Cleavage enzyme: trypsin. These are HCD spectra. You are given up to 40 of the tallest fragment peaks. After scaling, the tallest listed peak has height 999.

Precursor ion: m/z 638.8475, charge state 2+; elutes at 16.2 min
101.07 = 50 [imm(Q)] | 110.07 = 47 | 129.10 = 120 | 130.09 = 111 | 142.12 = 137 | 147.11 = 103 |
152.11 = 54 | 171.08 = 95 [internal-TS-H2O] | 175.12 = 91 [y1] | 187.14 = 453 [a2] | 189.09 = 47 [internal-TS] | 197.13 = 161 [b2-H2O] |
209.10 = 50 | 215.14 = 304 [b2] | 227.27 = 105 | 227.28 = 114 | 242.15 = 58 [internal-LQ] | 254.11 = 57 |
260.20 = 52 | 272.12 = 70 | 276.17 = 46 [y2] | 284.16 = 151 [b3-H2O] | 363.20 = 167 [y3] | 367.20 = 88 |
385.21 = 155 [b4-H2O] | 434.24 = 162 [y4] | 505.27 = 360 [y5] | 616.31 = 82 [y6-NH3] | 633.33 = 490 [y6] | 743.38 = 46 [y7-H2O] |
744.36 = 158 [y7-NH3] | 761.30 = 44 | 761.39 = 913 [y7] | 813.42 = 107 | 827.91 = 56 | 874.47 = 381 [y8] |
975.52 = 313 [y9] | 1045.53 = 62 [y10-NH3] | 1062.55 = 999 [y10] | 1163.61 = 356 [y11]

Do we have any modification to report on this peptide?
No reportable modification.

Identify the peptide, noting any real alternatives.
* ITSTLQQAASTR (0.99)

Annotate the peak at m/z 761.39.
Peak at m/z 761.39, assigned y7: the last 7 residues (QQAASTR), charge 1+.

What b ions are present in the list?
b2.